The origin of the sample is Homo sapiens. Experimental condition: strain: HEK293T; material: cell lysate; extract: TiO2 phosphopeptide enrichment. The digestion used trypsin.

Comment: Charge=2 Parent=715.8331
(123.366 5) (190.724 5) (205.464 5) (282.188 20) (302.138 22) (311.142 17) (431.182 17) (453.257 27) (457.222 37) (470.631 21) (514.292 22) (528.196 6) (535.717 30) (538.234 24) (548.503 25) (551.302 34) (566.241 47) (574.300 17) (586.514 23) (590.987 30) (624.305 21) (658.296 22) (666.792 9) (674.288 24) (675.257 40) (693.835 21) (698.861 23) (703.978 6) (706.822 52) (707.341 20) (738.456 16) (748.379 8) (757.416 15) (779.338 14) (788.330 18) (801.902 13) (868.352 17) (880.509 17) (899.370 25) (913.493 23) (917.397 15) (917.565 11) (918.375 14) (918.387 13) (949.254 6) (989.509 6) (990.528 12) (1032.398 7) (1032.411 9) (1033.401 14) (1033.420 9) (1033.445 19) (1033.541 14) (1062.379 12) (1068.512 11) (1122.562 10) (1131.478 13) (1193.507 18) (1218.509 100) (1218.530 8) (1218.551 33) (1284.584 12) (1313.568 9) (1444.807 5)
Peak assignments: 675.257 = y4 | 788.330 = y5 | 1032.398 = y7 | 1131.478 = y8 | 566.241 = y8^2 | 1218.509 = y9 | 514.292 = b5 | 1284.584 = b10 | 528.196 = y3-H2O | 899.370 = y6-H2O | 1313.568 = y10-H2O | 706.822 = prec-H2O^2 | 302.138 = internal-SVD | 431.182 = internal-SVDE
Possible peptides:
* VISVDELEY[+79.9663]RQ, probability 0.99
Modifications: phosphorylation on Y9
Chemical formula: C59H96N15O24P
Monoisotopic mass: 1429.6490 Da
Matched intensity: 32%
Cleavages seen: 7 of 10
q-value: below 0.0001
Source protein: Eukaryotic translation initiation factor 4E transporter (EIF4ENIF1, Q9NRA8)
Protein's organism: Homo sapiens
Neutral mass: 1429.652 Da
Order not fixed by the main ion series: V1-I2, E8-R10